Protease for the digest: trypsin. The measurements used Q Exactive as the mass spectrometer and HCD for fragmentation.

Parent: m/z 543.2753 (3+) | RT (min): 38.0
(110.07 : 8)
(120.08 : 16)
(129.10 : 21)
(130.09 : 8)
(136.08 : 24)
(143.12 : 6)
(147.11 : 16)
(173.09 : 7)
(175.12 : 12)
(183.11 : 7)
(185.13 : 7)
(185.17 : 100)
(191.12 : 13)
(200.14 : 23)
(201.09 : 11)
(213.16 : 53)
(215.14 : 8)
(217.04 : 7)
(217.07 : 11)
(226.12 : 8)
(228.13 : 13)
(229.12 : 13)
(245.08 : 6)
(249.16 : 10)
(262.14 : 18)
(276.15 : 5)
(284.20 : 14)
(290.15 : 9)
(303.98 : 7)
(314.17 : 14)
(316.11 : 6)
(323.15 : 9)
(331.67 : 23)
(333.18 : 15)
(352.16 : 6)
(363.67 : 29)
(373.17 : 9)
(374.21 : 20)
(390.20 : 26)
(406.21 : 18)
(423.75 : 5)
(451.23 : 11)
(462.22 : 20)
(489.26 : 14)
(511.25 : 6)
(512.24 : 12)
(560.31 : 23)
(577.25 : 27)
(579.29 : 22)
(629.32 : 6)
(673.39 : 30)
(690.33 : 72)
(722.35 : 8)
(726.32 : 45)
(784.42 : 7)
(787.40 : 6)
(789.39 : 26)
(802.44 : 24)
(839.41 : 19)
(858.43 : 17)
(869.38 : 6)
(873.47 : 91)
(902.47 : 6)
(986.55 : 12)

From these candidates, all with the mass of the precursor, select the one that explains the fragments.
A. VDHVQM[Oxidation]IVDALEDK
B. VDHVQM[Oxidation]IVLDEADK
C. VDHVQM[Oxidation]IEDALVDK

B (VDHVQM[Oxidation]IVLDEADK).

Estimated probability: 99%
Fragment ions:
* 110.07 = imm. H
* 129.10 = y1-H2O
* 130.09 = y1-NH3
* 147.11 = y1
* 226.12 = b4 2+
* 262.14 = y2
* 290.15 = b5 2+
* 316.11 = int(DEA)
* 333.18 = y3
* 352.16 = b3
* 363.67 = b6 2+
* 451.23 = b4
* 462.22 = y4
* 577.25 = y5
* 579.29 = b5
* 690.33 = y6
* 726.32 = b6
* 789.39 = y7
* 839.41 = b7
* 902.47 = y8